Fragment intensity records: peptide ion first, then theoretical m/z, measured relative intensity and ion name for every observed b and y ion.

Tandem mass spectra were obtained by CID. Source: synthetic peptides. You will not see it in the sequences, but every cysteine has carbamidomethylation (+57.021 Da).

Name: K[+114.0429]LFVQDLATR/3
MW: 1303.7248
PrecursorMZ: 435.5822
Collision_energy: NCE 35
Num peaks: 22
175.119 2 y1
230.648 8 y4^2+
276.167 21 y2
288.161 13 y5^2+
301.687 6 b4^2+
347.204 100 y3
352.190 15 y6^2+
356.229 10 b2
365.716 54 b5^2+
401.725 4 y7^2+
423.229 23 b6^2+
460.288 20 y4
475.259 6 y8^2+
479.771 68 b7^2+
503.298 8 b3
515.290 13 b8^2+
565.814 2 b9^2+
575.315 54 y5
602.366 16 b4
703.373 2 y6
730.425 7 b5
845.452 10 b6

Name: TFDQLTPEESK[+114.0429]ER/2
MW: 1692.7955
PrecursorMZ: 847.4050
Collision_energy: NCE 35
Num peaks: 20
364.150 3 b3
492.209 3 b4
494.738 1 y7^2+
546.299 1 y3
601.804 1 y9^2+
605.293 9 b5
633.331 6 y4
665.833 4 y10^2+
706.341 15 b6
723.347 8 y11^2+
762.374 9 y5
796.881 1 y12^2+
803.393 2 b7
891.417 2 y6
988.469 100 y7
1061.479 2 b9
1089.517 45 y8
1202.601 7 y9
1445.687 1 y11
1519.691 1 b12

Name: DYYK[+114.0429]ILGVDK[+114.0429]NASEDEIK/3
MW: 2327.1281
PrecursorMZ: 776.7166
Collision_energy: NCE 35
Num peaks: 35
252.637 1 y4^2+
260.197 5 y2
279.098 4 b2
389.239 4 y3
396.193 1 y7^2+
442.161 4 b3
455.737 1 b6^2+
504.266 6 y4
574.283 25 y9^2+
631.797 24 y10^2+
633.309 9 y5
681.331 10 y11^2+
684.299 57 b4
709.842 100 y12^2+
712.364 5 b10^2+
720.341 32 y6
766.384 19 y13^2+
791.378 17 y7
797.383 13 b5
804.904 5 b12^2+
822.926 51 y14^2+
905.421 23 y8
910.467 31 b6
912.942 4 b14^2+
943.995 25 y15^2+
967.488 5 b7
970.455 5 b15^2+
1025.526 23 y16^2+
1034.977 13 b16^2+
1066.557 13 b8
1091.519 4 b17^2+
1147.559 3 y9
1181.584 5 b9
1262.586 3 y10
1418.676 1 y12

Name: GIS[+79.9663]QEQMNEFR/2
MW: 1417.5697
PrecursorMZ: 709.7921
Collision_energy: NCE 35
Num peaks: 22
322.187 71 y2
338.111 12 b3
348.660 4 y5^2+
412.690 4 y6^2+
451.230 52 y3
466.170 15 b4
477.211 3 y7^2+
541.240 14 y8^2+
565.273 100 y4
595.212 41 b5
624.739 61 y9^2+
681.281 36 y10^2+
696.313 95 y5
723.271 10 b6
824.372 98 y6
854.311 18 b7
953.415 60 y7
968.354 7 b8
1081.473 17 y8
1097.397 14 b9
1244.465 9 b10
1248.471 11 y9

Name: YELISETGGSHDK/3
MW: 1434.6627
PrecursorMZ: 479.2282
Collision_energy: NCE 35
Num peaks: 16
293.113 22 b2
351.164 5 y7^2+
406.197 7 b3
415.686 2 y8^2+
459.202 13 y9^2+
515.744 21 y10^2+
519.281 2 b4
543.252 2 y5
572.286 100 y11^2+
600.274 13 y6
606.313 1 b5
636.807 14 y12^2+
645.286 1 b12^2+
701.321 3 y7
735.356 1 b6
917.396 4 y9

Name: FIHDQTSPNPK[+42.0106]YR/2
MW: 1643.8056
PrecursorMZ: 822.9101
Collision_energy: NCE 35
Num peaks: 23
338.182 3 y2
398.219 11 b3
508.288 1 y3
513.246 11 b4
569.270 2 b10^2+
605.341 21 y4
624.304 2 y10^2+
641.304 13 b5
692.834 100 y11^2+
719.383 3 y5
742.352 17 b6
749.376 4 y12^2+
816.436 45 y6
829.384 4 b7
903.468 40 y7
1004.516 31 y8
1040.480 15 b9
1132.575 25 y9
1137.532 1 b10
1247.601 27 y10
1307.638 4 b11
1384.660 3 y11
1470.701 5 b12

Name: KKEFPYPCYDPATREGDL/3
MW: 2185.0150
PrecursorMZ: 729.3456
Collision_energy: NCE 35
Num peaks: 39
381.193 1 y7^2+
386.240 1 b3
397.216 3 b6^2+
429.719 28 y8^2+
433.193 1 y4
445.742 1 b7^2+
487.233 3 y9^2+
525.758 12 b8^2+
533.308 6 b4
568.765 4 y10^2+
589.294 5 y5
607.289 21 b9^2+
630.361 5 b5
648.780 4 y11^2+
664.803 100 b10^2+
690.342 10 y6
697.306 58 y12^2+
713.329 8 b11^2+
748.848 2 b12^2+
761.379 5 y7
778.838 2 y13^2+
793.424 25 b6
799.371 4 b13^2+
827.364 9 y14^2+
858.432 93 y8
877.422 7 b14^2+
900.898 5 y15^2+
941.943 2 b15^2+
965.420 5 y16^2+
970.454 23 b16^2+
973.458 18 y9
1027.967 20 b17^2+
1029.467 24 y17^2+
1050.508 4 b8
1136.522 7 y10
1213.571 2 b9
1296.552 1 y11
1328.598 12 b10
1393.605 2 y12

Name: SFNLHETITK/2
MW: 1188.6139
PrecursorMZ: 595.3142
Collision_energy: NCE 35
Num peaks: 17
235.108 7 b2
248.160 10 y2
349.151 16 b3
361.245 6 y3
364.672 7 b6^2+
421.243 5 y7^2+
462.292 29 y4
478.264 47 y8^2+
522.261 2 b9^2+
551.798 13 y9^2+
599.294 1 b5
728.394 100 y6
829.384 8 b7
841.478 27 y7
942.468 15 b8
955.521 34 y8
1043.516 11 b9

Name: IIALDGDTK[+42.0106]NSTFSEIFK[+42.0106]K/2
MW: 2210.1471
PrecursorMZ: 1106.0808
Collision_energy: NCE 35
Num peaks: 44
317.218 7 y2
411.297 4 b4
464.287 61 y3
526.324 15 b5
577.371 33 y4
583.345 2 b6
585.804 2 b11^2+
636.328 1 b12^2+
698.372 12 b7
706.413 17 y5
709.862 1 b13^2+
753.378 2 b14^2+
757.398 2 y12^2+
793.445 67 y6
799.420 12 b8
817.899 2 b15^2+
843.423 8 y14^2+
874.441 3 b16^2+
900.936 6 y15^2+
940.514 51 y7
947.975 2 b17^2+
957.478 60 y16^2+
969.525 23 b9
992.997 24 y17^2+
1033.028 5 b18^2+
1041.562 41 y8
1049.539 7 y18^2+
1083.568 28 b10
1128.594 59 y9
1170.600 13 b11
1242.636 100 y10
1271.648 7 b12
1412.742 41 y11
1418.716 14 b13
1505.748 6 b14
1513.790 37 y12
1628.817 12 y13
1634.791 11 b15
1685.838 41 y14
1747.875 22 b16
1800.865 27 y15
1894.943 7 b17
1913.949 6 y16
1984.986 3 y17

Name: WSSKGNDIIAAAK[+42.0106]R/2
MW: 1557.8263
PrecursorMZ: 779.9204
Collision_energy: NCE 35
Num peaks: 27
345.224 5 y2
361.151 2 b3
416.262 15 y3
487.299 20 y4
489.246 5 b4
546.267 4 b5
558.336 48 y5
599.849 26 y11^2+
607.812 1 b12^2+
643.365 39 y12^2+
660.310 6 b6
671.420 50 y6
686.881 23 y13^2+
692.865 3 b13^2+
784.504 25 y7
888.421 12 b8
899.531 17 y8
1001.505 15 b9
1013.574 17 y9
1070.595 100 y10
1072.542 10 b10
1143.579 8 b11
1198.690 5 y11
1214.616 4 b12
1285.722 7 y12
1372.754 1 y13
1384.722 6 b13